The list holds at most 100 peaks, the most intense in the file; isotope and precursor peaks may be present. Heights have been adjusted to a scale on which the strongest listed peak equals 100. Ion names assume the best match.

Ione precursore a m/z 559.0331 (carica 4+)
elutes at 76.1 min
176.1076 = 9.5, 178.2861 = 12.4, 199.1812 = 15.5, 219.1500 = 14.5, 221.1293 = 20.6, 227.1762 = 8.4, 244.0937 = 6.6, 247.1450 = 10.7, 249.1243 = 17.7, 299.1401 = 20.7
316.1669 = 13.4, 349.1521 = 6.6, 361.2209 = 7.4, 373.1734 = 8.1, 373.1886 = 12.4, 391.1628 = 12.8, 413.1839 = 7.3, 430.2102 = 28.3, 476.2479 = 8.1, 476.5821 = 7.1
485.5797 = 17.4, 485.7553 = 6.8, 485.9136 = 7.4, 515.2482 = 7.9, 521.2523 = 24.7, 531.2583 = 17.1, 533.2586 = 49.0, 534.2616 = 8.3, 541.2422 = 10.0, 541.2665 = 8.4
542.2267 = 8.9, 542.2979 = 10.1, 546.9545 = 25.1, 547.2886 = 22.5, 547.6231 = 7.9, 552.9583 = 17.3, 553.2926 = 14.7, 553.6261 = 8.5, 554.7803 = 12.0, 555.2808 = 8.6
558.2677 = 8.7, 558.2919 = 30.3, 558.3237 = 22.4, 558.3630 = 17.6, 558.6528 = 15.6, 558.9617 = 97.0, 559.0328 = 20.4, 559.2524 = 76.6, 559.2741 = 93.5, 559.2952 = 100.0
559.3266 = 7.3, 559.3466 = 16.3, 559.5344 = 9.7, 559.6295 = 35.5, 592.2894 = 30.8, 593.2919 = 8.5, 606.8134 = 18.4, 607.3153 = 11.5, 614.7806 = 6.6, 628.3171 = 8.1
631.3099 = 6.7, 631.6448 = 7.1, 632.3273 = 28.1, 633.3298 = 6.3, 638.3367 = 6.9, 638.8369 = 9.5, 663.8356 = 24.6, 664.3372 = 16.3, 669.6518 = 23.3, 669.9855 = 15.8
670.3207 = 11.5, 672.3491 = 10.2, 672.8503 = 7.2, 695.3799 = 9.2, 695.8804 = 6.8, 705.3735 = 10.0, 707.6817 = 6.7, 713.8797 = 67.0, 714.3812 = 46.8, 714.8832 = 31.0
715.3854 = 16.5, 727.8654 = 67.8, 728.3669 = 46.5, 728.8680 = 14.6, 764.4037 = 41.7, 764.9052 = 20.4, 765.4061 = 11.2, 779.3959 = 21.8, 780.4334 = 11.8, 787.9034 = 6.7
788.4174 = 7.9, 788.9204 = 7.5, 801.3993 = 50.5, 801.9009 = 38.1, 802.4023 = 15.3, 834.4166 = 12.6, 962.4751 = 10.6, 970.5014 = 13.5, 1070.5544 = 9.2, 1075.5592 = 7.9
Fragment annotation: y4 at 533.2586, y5 +V at 632.3273, y6 +F at 779.3959, y15 3+ at 631.3099, y16 3+ +D at 669.6518, b2 +LL at 227.1762, b9 2+ at 554.7803, b10 2+ +F at 628.3171, b11 2+ +A at 663.8356, b12 2+ +Q at 727.8654, b12 3+ at 485.5797, b13 2+ +F at 801.3993, y4-H2O at 515.2482, a2 at 199.1812, p 4+ at 559.0328, internal NRFH at 555.2808, b12 3+ 13C at 485.9136, y4 13C at 534.2616, y15 3+ 13C at 631.6448, y5 13C at 633.3298, b11 2+ 13C at 664.3372, y16 3+ 13C at 669.9855, y16 3+ 13C2 at 670.3207, b12 2+ 13C at 728.3669, b12 2+ 13C2 at 728.8680, b13 2+ 13C at 801.9009, b13 2+ 13C2 at 802.4023
Match: LLDPNRFHDFAQFVEEQK
Confidence: 99%
Modified residues: none
Chemical formula: C102H149N27O30
Calculated monoisotopic mass: 2232.0964 Da
Error: +3.1 ppm
Bond coverage: 8 of 17
Source protein: RNA polymerase-associated protein RapA (rapA, P60241)
Residues: 330-347
Neutral mass: 2232.103 Da
Residues the ladder does not order: P4-D9, E15-K18
Likely co-fragmented peptide: FTTIHIQELAC(cam)VSR (3+), giving b2 at 249.1243, y3 at 361.2209, y4 at 521.2523, y5 at 592.2894, y6 at 705.3735, y7 at 834.4166, y8 at 962.4751, b8 at 970.5014, y9 at 1075.5592

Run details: Sample organism: Escherichia coli. Experimental condition: fraction: peptide SEC fraction 10. The digest was prepared with trypsin. Instrument used: Orbitrap Fusion Lumos. Fragmentation used: HCD.